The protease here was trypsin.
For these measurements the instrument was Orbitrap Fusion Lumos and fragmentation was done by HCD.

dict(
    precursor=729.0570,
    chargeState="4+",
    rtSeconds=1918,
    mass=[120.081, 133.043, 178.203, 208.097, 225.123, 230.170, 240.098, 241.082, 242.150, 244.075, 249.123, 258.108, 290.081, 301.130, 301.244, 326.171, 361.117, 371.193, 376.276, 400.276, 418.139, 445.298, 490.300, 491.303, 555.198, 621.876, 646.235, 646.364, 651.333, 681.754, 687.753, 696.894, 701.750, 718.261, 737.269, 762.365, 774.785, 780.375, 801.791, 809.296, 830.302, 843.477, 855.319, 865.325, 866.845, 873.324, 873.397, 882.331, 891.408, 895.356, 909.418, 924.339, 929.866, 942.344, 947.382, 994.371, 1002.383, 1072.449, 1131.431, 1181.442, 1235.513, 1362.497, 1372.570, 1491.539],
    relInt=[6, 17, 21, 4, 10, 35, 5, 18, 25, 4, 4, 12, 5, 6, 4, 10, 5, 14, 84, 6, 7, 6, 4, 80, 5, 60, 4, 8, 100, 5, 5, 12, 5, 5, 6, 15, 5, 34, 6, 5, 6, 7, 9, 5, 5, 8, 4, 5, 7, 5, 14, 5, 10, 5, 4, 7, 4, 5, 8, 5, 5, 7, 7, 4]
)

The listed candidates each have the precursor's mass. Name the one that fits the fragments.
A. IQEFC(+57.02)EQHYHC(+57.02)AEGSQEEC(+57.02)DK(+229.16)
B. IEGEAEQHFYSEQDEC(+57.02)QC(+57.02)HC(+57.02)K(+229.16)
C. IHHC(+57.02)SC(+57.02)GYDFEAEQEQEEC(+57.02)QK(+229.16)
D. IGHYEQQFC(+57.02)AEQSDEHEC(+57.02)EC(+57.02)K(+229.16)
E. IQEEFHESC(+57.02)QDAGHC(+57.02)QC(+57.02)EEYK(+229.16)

Answer: A (IQEFC(+57.02)EQHYHC(+57.02)AEGSQEEC(+57.02)DK(+229.16)).

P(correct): 0.99
Annotated peaks: {"y1 +K(+229.16)": 376.28, "y2 +D": 491.30, "y3 +C(+57.02)": 651.33, "y3(2+)": 326.17, "y4 +E": 780.38, "y5 +E": 909.42, "b2 +IQ": 242.15, "b3 +E": 371.19, "b8": 1072.45, "b9 +Y": 1235.51, "b10 +H": 1372.57, "b13(2+) +C(+57.02)AE": 866.85, "b14(2+) +G": 895.36, "y4-H2O": 762.37, "y5-H2O": 891.41, "b2-NH3": 225.12, "b15-H2O(2+)": 929.87, "internal QE-H2O": 240.10, "internal QE": 258.11, "internal C(+57.02)E": 290.08, "internal HY": 301.13, "internal C(+57.02)AE": 361.12, "internal C(+57.02)EQ": 418.14, "internal C(+57.02)EQH": 555.20, "imm F": 120.08, "imm C(cam)": 133.04, "intact tag": 230.17}